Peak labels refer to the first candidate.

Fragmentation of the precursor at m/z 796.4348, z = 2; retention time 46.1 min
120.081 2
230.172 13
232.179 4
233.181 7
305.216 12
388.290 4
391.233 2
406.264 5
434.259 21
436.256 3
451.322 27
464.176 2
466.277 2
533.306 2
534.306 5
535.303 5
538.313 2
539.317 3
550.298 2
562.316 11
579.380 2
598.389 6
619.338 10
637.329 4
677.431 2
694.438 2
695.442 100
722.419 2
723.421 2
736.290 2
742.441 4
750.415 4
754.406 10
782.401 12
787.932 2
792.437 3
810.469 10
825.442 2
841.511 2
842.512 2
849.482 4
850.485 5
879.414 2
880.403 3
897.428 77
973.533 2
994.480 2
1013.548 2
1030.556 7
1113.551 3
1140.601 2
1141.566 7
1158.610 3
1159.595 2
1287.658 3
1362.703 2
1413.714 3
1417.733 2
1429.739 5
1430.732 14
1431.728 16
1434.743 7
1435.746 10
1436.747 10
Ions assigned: 451.32 y1, 598.39 y2, 695.44 y3, 810.47 y4, 973.53 y5, 1030.56 y6, 1158.61 y7, 434.26 b1, 562.32 b2, 619.34 b3, 782.40 b4, 897.43 b5, 994.48 b6, 677.43 y3-H2O, 1140.60 y7-H2O, 879.41 b5-H2O, 880.40 b5-NH3, 406.26 a1, 754.41 a4, 464.18 int(QGYD), 120.08 Imm-F, 305.22 intact tag
Plausible peptides:
1) [TMTpro]-EQGYDPFK[TMTpro], very high
Modified residues: a TMTpro tag on the N-terminus and a TMTpro tag on K8
Monoisotopic mass: 1590.8539 Da
Precursor mass error: +0.7 ppm
Cleavages seen: 7 of 7
Observed mass: 1590.855 Da
Residues whose order the peaks leave open: none

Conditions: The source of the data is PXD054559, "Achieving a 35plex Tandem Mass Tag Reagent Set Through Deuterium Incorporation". Sample origin: Homo sapiens. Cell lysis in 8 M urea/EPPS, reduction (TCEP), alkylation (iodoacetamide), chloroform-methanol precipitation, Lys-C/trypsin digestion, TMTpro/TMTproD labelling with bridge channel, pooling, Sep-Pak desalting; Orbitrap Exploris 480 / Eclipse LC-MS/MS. Sample conditions: material: cells. Digested with trypsin. Fragment ions were generated by HCD.